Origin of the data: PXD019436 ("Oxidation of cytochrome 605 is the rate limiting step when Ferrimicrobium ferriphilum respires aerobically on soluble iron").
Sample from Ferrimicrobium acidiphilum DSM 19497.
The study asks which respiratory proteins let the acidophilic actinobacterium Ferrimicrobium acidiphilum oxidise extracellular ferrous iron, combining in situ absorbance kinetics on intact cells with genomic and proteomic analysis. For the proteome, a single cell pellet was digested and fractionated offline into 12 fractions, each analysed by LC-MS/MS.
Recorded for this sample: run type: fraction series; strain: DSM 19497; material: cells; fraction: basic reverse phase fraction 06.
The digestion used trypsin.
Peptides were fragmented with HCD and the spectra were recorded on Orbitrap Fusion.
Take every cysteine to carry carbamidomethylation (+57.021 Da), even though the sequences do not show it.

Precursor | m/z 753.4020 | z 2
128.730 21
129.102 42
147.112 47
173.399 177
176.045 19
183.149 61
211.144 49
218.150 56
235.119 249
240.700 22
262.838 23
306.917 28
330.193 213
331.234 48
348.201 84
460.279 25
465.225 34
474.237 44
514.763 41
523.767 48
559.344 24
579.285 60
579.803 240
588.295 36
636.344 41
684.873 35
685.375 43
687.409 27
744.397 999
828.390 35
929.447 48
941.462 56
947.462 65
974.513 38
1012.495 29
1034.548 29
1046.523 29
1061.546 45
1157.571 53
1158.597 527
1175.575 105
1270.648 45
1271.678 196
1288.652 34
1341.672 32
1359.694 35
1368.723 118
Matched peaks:
129.102 y1-H2O+
147.112 y1+
183.149 PL-CO internal
211.144 PL internal
218.150 y2+
235.119 b2+
330.193 b3-H2O+
331.234 y3+
348.201 b3+
460.279 y4+
465.225 b9-H2O++
474.237 b9++
514.763 b10-H2O++
523.767 b10++
559.344 y5+
579.285 b11-H2O++
579.803 y11++
588.295 b11++
636.344 y12++
684.873 y13++
685.375 y13++ iso1
687.409 y6+
744.397 prec-H2O++
929.447 b9-H2O+
947.462 b9+
974.513 y9+
1046.523 b10+
1061.546 y10+
1157.571 b11-H2O+
1158.597 y11+
1175.575 b11+
1270.648 b12-H2O+
1271.678 y12+
1288.652 b12+
1341.672 b13-H2O+
1359.694 b13+
1368.723 y13+
Possible sequences:
- HPLPSSAEQVELAK, 0.99
Monoisotopic mass: 1504.7886 Da
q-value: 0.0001
Residues whose order the peaks leave open: S6-E8